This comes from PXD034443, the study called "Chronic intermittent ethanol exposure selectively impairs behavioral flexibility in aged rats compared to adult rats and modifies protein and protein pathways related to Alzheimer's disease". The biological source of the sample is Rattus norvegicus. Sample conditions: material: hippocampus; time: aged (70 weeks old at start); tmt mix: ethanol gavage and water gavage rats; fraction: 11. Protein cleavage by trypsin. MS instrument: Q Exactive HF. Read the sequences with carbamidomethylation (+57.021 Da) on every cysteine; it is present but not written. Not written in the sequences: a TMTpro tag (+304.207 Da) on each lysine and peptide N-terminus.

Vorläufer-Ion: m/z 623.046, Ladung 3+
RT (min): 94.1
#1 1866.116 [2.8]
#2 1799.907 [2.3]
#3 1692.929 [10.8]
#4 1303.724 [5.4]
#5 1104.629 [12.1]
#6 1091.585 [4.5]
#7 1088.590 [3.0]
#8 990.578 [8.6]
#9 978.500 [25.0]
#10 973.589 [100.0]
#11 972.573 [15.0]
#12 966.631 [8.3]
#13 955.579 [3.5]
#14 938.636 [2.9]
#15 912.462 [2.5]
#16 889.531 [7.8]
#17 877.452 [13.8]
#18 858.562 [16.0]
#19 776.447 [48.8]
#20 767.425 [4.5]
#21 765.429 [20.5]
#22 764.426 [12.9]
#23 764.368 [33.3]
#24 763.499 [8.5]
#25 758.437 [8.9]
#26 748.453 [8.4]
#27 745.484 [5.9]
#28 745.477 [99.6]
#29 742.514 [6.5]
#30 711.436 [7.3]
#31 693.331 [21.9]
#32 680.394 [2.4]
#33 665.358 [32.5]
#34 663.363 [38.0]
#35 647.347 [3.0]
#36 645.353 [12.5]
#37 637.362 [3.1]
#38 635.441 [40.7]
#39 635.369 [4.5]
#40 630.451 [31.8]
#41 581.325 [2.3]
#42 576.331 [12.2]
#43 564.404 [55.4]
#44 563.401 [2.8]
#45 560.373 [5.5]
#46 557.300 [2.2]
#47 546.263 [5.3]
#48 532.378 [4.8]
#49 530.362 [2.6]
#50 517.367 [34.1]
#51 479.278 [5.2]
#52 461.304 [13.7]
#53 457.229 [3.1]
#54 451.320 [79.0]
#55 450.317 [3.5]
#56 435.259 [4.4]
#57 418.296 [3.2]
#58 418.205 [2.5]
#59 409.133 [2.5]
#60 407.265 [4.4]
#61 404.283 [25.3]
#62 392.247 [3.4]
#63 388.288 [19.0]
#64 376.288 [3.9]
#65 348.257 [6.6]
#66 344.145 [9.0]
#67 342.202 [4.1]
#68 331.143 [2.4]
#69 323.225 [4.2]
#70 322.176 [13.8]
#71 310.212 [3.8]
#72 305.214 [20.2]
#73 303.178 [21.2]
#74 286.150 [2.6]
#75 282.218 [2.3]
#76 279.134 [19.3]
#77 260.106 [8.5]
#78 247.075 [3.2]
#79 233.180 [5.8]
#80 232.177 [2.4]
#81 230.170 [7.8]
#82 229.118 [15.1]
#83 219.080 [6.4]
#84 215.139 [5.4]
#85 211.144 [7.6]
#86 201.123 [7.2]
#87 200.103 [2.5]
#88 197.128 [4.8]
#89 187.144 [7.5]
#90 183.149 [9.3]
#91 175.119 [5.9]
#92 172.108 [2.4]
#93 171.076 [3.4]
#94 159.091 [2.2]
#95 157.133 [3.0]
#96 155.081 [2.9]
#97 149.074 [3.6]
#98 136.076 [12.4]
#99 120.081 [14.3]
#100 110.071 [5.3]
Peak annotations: {"451.320": "y1 +K", "564.404": "y2 +I", "635.441": "y3 +A", "763.499": "y4 +Q", "404.283": "b1 +V", "517.367": "b2 +L", "630.451": "b3 +L", "745.477": "b4 +D", "858.562": "b5 +L", "973.589": "b6 +D", "1104.629": "b7 +M", "1303.724": "b9 +QA", "745.484": "y4-H2O", "955.579": "b6-H2O", "376.288": "a1", "172.108": "int(QA-CO)", "200.103": "int(QA)", "201.123": "int(LD-CO)", "219.080": "int(DM-CO)", "229.118": "int(LD)", "247.075": "int(DM)", "260.106": "int(MQ)", "331.143": "int(MQA)", "342.202": "int(LLD)", "344.145": "int(DLD)", "457.229": "int(LDLD)", "305.214": "intact tag"}
Matches: {"VLLDLDMQAIK": "high"}
Monoisotopic mass: 1866.1146 Da
Bond coverage: 10 of 10
Protein match: Cholesterol transporter ABCA5 (Abca5, Q8CF82)
Protein's organism: Rattus norvegicus
Measured neutral mass: 1866.116 Da